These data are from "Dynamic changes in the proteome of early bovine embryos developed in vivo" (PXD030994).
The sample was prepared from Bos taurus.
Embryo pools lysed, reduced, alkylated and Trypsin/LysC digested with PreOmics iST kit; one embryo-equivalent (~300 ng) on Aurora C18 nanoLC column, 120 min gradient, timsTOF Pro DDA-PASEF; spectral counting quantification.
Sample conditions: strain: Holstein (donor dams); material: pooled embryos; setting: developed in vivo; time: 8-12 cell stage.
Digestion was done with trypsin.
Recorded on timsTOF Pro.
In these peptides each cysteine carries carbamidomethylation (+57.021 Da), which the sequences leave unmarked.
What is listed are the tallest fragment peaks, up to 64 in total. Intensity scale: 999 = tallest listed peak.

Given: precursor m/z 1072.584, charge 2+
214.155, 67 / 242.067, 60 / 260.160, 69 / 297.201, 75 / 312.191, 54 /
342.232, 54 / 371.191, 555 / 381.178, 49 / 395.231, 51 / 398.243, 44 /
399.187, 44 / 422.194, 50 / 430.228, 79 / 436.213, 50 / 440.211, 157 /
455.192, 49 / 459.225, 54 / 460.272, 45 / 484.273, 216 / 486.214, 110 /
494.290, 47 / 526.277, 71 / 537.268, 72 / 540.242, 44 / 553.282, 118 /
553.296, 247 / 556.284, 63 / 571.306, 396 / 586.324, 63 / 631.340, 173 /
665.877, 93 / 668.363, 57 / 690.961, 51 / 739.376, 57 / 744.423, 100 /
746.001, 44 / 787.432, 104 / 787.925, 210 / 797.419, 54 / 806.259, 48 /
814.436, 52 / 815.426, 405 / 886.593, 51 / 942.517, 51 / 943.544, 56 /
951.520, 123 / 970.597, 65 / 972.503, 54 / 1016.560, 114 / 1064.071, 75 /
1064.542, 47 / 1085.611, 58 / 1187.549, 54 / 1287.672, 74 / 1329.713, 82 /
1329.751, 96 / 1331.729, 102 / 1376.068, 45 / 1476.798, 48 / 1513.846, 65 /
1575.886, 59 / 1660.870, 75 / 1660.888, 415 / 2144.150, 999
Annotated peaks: 631.340 (y(5)), 744.423 (y(6)), 970.597 (y(8)), 1085.611 (y(9)), 1329.751 (y(11)), 1476.798 (y(12)), 787.432 (y(13)++), 1660.888 (y(14)), 951.520 (y(16)++), 371.191 (b(3)), 484.273 (b(4)), 571.306 (b(5)), 668.363 (b(6)), 815.426 (b(7)), 1287.672 (b(11)), 1513.846 (b(13)), 942.517 (y(16)-H2O++), 553.296 (b(5)-H2O), 797.419 (b(7)-H2O), 1064.071 (precursor-NH3++), 2144.150 (precursor), 586.324 (int PFDLL)
Peptide call: IEQLSPFPFDLLLQEVQK - 99%
Modifications: none | Molecular formula: C101H158N22O29 | Matched intensity: 61% | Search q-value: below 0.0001 | Observed mass: 2143.153 Da